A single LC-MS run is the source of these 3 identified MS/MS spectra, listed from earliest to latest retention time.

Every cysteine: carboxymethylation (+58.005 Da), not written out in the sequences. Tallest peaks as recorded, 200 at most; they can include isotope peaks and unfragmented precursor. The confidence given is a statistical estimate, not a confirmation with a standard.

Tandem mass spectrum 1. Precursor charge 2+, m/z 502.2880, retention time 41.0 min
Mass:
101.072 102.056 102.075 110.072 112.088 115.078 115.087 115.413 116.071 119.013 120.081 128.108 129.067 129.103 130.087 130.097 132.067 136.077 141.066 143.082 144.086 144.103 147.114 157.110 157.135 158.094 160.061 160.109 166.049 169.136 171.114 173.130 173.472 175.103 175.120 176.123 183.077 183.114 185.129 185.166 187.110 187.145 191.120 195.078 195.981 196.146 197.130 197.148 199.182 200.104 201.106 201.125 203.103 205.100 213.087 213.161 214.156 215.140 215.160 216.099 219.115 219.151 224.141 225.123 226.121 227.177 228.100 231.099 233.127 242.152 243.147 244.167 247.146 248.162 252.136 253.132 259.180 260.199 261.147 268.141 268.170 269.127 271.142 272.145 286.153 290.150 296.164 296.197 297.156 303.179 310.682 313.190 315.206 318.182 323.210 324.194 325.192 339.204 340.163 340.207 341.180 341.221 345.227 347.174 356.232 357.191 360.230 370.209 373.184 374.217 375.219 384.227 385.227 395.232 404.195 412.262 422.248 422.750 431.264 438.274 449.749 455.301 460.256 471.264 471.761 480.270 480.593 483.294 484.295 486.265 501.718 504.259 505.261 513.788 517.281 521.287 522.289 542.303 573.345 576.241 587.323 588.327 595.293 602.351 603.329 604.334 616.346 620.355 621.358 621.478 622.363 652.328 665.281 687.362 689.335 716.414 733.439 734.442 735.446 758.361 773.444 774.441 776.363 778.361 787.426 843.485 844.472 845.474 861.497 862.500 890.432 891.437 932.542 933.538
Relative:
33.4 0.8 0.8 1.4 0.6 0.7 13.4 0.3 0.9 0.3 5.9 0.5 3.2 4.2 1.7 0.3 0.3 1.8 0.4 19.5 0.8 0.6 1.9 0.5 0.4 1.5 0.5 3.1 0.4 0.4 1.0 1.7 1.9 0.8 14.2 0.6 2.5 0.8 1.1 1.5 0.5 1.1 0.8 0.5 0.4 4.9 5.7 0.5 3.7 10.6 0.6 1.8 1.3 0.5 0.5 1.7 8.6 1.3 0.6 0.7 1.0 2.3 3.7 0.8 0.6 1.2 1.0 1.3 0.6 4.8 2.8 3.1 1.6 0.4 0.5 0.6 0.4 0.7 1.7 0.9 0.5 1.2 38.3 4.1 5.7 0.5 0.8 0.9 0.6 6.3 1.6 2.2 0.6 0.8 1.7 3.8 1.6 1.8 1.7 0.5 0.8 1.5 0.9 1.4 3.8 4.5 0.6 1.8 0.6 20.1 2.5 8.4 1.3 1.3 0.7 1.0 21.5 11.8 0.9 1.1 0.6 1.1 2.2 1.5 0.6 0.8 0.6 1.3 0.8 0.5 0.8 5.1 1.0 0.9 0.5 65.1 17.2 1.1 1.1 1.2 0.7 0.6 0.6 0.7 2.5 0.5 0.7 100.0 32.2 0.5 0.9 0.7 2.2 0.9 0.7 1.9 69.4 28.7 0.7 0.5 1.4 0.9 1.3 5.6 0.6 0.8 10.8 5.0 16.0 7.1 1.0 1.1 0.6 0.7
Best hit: AAQIVFAQR
Match confidence: 0.99
Alternative assignments: none
Protein: GTPase IMAP family member 9 (Gimap9, G3X987)
Ions assigned:
| m/z | ion |
|---|---|
| 175.12 | y1 |
| 303.18 | y2 |
| 374.22 | y3 |
| 521.29 | y4 |
| 261.15 | y4^2 |
| 620.36 | y5 |
| 310.68 | y5^2 |
| 733.44 | y6 |
| 861.50 | y7 |
| 932.54 | y8 |
| 143.08 | b2 |
| 271.14 | b3 |
| 384.23 | b4 |
| 483.29 | b5 |
| 157.11 | y1-18 |
| 158.09 | y1-17 |
| 286.15 | y2-17 |
| 357.19 | y3-17 |
| 504.26 | y4-17 |
| 603.33 | y5-17 |
| 716.41 | y6-17 |
| 844.47 | y7-17 |
| 253.13 | b3-18 |
| 115.09 | a2 |
| 243.15 | a3 |
| 356.23 | a4 |
| 455.30 | a5 |
| 185.17 | int IV-28 |
| 191.12 | int FA-28 |
| 200.10 | int AQ |
| 213.16 | int IV |
| 214.16 | int QI-28 |
| 219.12 | int FA |
| 219.15 | int VF-28 |
| 242.15 | int QI |
| 247.15 | int VF |
| 313.19 | int AQI |
| 318.18 | int VFA |
| 341.22 | int QIV |
| 347.17 | int FAQ |
| 360.23 | int IVF |
| 101.07 | imm. Q |
| 112.09 | imm. R-17 |
| 120.08 | imm. F |
| 102.08 | imm. Q M+1 |
| 144.09 | b2 M+1 |
| 176.12 | y1 M+1 |
| 201.11 | int AQ M+1 |
| 215.16 | int QI-28 M+1 |
| 272.15 | b3 M+1 |
| 375.22 | y3 M+1 |
| 385.23 | b4 M+1 |
| 484.30 | b5 M+1 |
| 505.26 | y4-17 M+1 |
| 522.29 | y4 M+1 |
| 604.33 | y5-17 M+1 |
| 621.36 | y5 M+1 |
| 622.36 | y5 M+2 |
| 734.44 | y6 M+1 |
| 735.45 | y6 M+2 |
| 845.47 | y7-17 M+1 |
| 862.50 | y7 M+1 |
| 933.54 | y8 M+1 |

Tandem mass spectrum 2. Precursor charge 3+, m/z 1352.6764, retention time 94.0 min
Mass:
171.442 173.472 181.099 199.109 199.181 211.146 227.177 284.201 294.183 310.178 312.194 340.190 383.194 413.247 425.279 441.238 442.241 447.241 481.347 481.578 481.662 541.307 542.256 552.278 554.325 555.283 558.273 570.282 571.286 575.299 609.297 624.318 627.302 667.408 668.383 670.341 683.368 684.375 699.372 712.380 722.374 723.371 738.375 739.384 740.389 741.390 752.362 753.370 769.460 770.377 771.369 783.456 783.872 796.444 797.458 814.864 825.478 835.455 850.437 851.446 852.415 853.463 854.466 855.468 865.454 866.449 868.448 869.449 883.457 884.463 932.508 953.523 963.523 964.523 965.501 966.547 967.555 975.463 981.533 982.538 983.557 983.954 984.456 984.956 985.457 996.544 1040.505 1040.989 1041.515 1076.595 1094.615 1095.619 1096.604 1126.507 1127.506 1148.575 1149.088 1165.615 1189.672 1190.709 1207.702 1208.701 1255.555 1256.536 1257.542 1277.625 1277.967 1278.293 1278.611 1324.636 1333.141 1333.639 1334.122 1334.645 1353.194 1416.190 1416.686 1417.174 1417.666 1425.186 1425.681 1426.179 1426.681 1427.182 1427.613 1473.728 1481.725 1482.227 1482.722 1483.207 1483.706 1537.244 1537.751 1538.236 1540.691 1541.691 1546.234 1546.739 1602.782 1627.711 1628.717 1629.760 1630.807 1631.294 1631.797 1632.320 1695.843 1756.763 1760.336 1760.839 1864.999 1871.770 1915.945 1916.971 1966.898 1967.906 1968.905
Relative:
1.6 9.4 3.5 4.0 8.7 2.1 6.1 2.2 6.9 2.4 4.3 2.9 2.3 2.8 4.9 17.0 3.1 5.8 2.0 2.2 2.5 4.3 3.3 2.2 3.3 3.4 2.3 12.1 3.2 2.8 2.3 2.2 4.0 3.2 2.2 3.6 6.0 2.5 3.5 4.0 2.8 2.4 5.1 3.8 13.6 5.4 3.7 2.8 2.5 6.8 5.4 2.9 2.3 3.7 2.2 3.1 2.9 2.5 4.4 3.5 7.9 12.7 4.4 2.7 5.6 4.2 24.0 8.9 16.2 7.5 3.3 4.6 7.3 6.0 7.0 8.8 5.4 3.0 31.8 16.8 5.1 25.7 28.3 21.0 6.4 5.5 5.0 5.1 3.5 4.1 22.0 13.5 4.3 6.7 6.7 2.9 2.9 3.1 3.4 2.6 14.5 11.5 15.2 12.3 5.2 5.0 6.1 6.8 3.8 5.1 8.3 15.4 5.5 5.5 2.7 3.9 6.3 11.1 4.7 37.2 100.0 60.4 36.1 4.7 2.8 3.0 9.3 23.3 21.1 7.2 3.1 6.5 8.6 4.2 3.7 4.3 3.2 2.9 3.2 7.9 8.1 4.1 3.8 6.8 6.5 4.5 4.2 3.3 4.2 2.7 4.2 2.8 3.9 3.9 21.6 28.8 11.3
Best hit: IIPTLEEGLQLPSPTATSQLPLESDAVECLNYQHYK
Match confidence: 0.99
Alternative assignments: none
Protein: Heterogeneous nuclear ribonucleoprotein K (Hnrnpk, P61979)
Ions assigned:
| m/z | ion |
|---|---|
| 310.18 | y2 |
| 447.24 | y3 |
| 575.30 | y4 |
| 738.38 | y5 |
| 852.42 | y6 |
| 965.50 | y7 |
| 1126.51 | y8 |
| 1255.56 | y9 |
| 1425.68 | y11 |
| 1540.69 | y12 |
| 1627.71 | y13 |
| 1756.76 | y14 |
| 1966.90 | y16 |
| 983.95 | y16^2 |
| 1040.51 | y17^2 |
| 1333.14 | y23^2 |
| 1425.19 | y25^2 |
| 1481.73 | y26^2 |
| 1630.81 | y29^2 |
| 227.18 | b2 |
| 425.28 | b4 |
| 667.41 | b6 |
| 796.44 | b7 |
| 853.46 | b8 |
| 966.55 | b9 |
| 1094.62 | b10 |
| 1207.70 | b11 |
| 558.27 | y4-17 |
| 1324.64 | y23-17^2 |
| 1416.19 | y25-18^2 |
| 1537.24 | y27-17^2 |
| 835.46 | b8-18 |
| 1076.60 | b10-18 |
| 199.18 | a2 |
| 825.48 | a8 |
| 294.18 | int IPT-18 |
| 312.19 | int IPT |
| 340.19 | int PLE |
| 383.19 | int PSPT |
| 441.24 | int PTLE |
| 555.28 | int PSPTAT |
| 570.28 | int PTLEE |
| 627.30 | int PTLEEG |
| 442.24 | int PTLE M+1 |
| 571.29 | int PTLEE M+1 |
| 739.38 | y5 M+1 |
| 854.47 | b8 M+1 |
| 855.47 | b8 M+2 |
| 967.56 | b9 M+1 |
| 984.46 | y16^2 M+1 |
| 984.96 | y16^2 M+2 |
| 985.46 | y16^2 M+3 |
| 1095.62 | b10 M+1 |
| 1127.51 | y8 M+1 |
| 1208.70 | b11 M+1 |
| 1333.64 | y23^2 M+1 |
| 1416.69 | y25-18^2 M+1 |
| 1426.68 | y11 M+1 |
| 1482.23 | y26^2 M+1 |
| 1482.72 | y26^2 M+2 |
| 1537.75 | y27-17^2 M+1 |
| 1541.69 | y12 M+1 |
| 1628.72 | y13 M+1 |
| 1967.91 | y16 M+1 |
| 1968.91 | y16 M+2 |

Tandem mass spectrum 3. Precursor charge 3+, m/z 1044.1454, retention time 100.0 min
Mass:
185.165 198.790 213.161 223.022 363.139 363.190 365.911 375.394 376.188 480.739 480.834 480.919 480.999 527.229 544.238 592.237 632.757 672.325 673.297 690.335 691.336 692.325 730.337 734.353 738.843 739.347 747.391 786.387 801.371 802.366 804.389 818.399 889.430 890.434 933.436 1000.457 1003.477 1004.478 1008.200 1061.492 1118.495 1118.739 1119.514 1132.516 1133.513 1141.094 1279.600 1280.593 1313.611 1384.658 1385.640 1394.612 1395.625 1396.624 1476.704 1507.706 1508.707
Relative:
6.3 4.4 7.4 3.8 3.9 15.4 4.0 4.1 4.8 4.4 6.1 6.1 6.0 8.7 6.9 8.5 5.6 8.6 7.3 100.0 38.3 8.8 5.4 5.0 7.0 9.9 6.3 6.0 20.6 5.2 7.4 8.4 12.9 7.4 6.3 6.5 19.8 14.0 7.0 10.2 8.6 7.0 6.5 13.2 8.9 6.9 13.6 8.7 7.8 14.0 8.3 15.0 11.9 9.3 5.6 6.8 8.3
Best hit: VLTCTDLEQGPNFFLDFENAQPTESEK
Match confidence: 0.99
Alternative assignments: none
Protein: CYFIP-related Rac1 interactor B (Cyrib, Q921M7)
Ions assigned:
| m/z | ion |
|---|---|
| 363.19 | y3 |
| 690.34 | y6 |
| 818.40 | y7 |
| 889.43 | y8 |
| 1003.48 | y9 |
| 1132.52 | y10 |
| 1279.60 | y11 |
| 1394.61 | y12 |
| 1507.71 | y13 |
| 213.16 | b2 |
| 804.39 | b7 |
| 933.44 | b8 |
| 1061.49 | b9 |
| 1118.50 | b10 |
| 1476.70 | b13 |
| 672.33 | y6-18 |
| 801.37 | y7-17 |
| 673.30 | b6-18 |
| 786.39 | b7-18 |
| 185.17 | a2 |
| 376.19 | int FLD |
| 734.35 | int PNFFLD |
| 691.34 | y6 M+1 |
| 890.43 | y8 M+1 |
| 1004.48 | y9 M+1 |
| 1133.51 | y10 M+1 |
| 1280.59 | y11 M+1 |
| 1395.63 | y12 M+1 |
| 1396.62 | y12 M+2 |
| 1508.71 | y13 M+1 |

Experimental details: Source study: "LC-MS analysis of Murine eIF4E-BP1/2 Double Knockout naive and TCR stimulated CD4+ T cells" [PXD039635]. Material from Mus musculus was analysed. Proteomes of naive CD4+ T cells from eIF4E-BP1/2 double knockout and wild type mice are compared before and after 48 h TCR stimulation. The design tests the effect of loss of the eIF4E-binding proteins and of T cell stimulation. Conditions of this sample: material: CD4+ T cells. Proteins were digested with trypsin. MS/MS acquired on Orbitrap Fusion.